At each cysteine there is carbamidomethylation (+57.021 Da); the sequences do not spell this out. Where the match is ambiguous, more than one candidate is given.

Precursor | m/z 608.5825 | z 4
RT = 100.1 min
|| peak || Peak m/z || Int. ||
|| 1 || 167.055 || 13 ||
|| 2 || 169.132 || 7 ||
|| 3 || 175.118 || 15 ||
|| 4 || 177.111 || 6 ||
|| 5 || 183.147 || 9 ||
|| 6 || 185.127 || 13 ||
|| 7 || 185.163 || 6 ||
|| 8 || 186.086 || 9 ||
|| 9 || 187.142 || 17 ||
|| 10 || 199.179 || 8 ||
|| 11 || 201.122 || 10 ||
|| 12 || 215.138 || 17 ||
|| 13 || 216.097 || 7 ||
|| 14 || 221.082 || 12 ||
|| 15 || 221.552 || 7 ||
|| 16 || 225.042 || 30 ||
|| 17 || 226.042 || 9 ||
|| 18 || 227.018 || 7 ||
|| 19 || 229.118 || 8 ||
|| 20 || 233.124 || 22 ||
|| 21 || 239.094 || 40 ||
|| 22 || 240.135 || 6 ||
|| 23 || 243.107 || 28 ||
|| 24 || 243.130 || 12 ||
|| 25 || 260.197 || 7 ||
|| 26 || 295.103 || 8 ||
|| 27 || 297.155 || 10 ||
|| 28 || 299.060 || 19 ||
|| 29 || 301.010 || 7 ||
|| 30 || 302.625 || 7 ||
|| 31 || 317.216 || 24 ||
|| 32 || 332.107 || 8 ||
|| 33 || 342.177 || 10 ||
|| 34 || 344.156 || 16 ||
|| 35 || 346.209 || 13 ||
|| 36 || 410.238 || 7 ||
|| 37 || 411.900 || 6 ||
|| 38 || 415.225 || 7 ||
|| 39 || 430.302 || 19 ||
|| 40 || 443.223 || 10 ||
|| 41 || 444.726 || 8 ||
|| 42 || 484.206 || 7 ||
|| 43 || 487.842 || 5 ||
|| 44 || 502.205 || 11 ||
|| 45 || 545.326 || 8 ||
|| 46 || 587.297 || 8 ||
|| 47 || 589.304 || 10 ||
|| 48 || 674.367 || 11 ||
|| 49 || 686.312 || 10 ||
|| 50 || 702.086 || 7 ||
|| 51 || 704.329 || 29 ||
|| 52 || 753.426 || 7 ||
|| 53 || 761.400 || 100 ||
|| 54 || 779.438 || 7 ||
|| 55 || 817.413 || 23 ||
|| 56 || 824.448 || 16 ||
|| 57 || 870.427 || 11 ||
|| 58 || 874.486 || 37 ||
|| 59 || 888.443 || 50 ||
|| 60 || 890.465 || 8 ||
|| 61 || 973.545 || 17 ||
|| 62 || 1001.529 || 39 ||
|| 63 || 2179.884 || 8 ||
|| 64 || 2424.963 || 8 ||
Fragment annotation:
ion	m/z
y2	260.197
y3	317.216
y4	430.302
y5	545.326
y6	674.367
y7	761.400
y8	874.486
y9	973.545
b5	589.304
b6	704.329
b7	817.413
b8	888.443
b8++	444.726
b9	1001.529
b6-H2O	686.312
b6-NH3++	344.156
b8-CH4SO	824.448
b8-H2O	870.427
int. IA	185.127
int. GQ	186.086
int. LT-CO	187.142
int. IS	201.122
int. LT	215.138
int. TGG	216.097
int. DI	229.118
int. GGQ	243.107
int. LE	243.130
int. SED	332.107
int. GGQV	342.177
Candidate: KAM(ox)LEDIAILTGGQVISEDLGIK with an M+1 precursor - confident, 99%
Modified residues: oxidation on M3
Cleavages seen: 13 of 22
Species: Nitrospira moscoviensis
Observed mass: 2430.301 Da (M+1 peak)
Stretches of unproven order: K1-E5, L10-Q14, I22-K23

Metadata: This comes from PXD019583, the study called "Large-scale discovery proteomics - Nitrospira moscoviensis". Source organism: Nitrospira moscoviensis. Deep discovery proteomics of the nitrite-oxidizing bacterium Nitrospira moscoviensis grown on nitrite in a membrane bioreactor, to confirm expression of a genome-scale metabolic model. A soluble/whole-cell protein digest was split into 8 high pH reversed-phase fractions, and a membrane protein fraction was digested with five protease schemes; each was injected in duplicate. Recorded for this sample: run type: fraction series; strain: M-1; genome: NZ_CP011801.1; material: cells; medium: NOB mineral salts medium with nitrite; setting: membrane bioreactor, steady state; extract: soluble protein fraction, high pH reversed-phase fractionated; fraction: high pH fraction 6. Proteolytic enzyme: trypsin. Tandem mass spectra were obtained on Q Exactive.